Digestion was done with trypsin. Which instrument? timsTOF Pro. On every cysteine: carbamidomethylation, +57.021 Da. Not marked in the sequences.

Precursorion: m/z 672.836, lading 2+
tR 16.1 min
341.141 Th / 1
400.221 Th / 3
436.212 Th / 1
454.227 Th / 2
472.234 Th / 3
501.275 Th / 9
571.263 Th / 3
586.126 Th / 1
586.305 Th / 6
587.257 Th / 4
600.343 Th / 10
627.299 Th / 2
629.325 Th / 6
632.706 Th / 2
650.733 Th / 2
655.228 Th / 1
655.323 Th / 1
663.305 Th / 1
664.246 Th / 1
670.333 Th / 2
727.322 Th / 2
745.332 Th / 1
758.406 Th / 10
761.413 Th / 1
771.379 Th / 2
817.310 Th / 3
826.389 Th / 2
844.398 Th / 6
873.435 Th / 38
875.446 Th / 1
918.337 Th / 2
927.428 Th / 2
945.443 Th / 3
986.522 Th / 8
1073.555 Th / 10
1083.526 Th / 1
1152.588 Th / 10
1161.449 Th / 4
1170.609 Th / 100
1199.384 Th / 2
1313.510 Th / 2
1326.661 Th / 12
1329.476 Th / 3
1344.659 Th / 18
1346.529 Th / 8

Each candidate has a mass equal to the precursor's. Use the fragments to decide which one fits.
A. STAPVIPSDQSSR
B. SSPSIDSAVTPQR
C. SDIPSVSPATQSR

Answer: B

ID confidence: 99%
Peak labels: y3 +PQR (400.22), y4 +T (501.28), y5 +V (600.34), y7 +SA (758.41), y8 +D (873.44), y9 +I (986.52), y10 +S (1073.56), y11 +P (1170.61), y12^2 +S (629.33), b5 (472.23), b6 +D (587.26), b8 +SA (745.33), b9 +V (844.40), b10 +T (945.44), y11-H2O (1152.59), b4-H2O (341.14), b5-H2O (454.23), b8-H2O (727.32), b9-H2O (826.39), b10-H2O (927.43), precursor (1344.66)